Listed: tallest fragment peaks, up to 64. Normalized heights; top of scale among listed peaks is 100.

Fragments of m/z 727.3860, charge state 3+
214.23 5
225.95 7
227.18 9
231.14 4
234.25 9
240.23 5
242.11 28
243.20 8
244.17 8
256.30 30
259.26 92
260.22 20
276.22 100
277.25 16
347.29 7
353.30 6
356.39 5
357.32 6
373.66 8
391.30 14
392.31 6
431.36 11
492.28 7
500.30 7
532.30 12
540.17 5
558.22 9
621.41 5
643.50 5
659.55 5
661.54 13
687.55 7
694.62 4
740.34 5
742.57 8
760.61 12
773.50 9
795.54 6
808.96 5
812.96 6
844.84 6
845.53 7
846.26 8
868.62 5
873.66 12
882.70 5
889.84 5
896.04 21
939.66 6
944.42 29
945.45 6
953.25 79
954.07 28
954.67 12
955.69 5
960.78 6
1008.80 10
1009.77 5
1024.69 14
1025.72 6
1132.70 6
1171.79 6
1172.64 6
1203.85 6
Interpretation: FQDTTEALAASTALVEGKLSK (secure, 99%)
Chemical formula: C95H158N24O34 | Theoretical neutral mass: 2179.1372 Da | Precursor mass error: -0.5 ppm | Explained intensity: 48% | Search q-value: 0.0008 | Protein: Nucleolar protein 58 (NOP58, A0A8V1A6A3) | Protein's organism: Gallus gallus | Neutral mass: 2179.136 Da | Order not fixed by the main ion series: F1-Q2, T5-A7, L8-A9, S11-A13, L14-V15, G17-K18, S20-K21
Fragment ions:
214.23 5 unassigned
225.95 7 unassigned
227.18 9 unassigned
231.14 4 unassigned
234.25 9 y2+
240.23 5 unassigned
242.11 28 unassigned
243.20 8 unassigned
244.17 8 unassigned
256.30 30 unassigned
259.26 92 b2-NH3+
260.22 20 unassigned
276.22 100 b2+
277.25 16 unassigned
347.29 7 y3+
353.30 6 unassigned
356.39 5 unassigned
357.32 6 unassigned
373.66 8 unassigned
391.30 14 b3+
392.31 6 unassigned
431.36 11 unassigned
492.28 7 b4+
500.30 7 unassigned
532.30 12 y5+
540.17 5 unassigned
558.22 9 unassigned
621.41 5 unassigned
643.50 5 y6-H2O+
659.55 5 unassigned
661.54 13 y6+
687.55 7 unassigned
694.62 4 y14++
740.34 5 unassigned
742.57 8 y7-H2O+
760.61 12 y7+ or b15++
773.50 9 unassigned
795.54 6 unassigned
808.96 5 unassigned
812.96 6 unassigned
844.84 6 unassigned
845.53 7 unassigned
846.26 8 unassigned
868.62 5 unassigned
873.66 12 y8+
882.70 5 unassigned
889.84 5 unassigned
896.04 21 unassigned
939.66 6 unassigned
944.42 29 unassigned
945.45 6 unassigned
953.25 79 y19++
954.07 28 unassigned
954.67 12 unassigned
955.69 5 unassigned
960.78 6 unassigned
1008.80 10 b20-H2O++ or y20-NH3++
1009.77 5 unassigned
1024.69 14 unassigned
1025.72 6 unassigned
1132.70 6 y11+
1171.79 6 unassigned
1172.64 6 unassigned
1203.85 6 y12+

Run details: The sample was taken from Gallus gallus. Proteins were subjected to digestion with trypsin. Acquisition instrument: LTQ Orbitrap Velos. Low-resolution MS/MS; allow 0.5 m/z on fragment masses.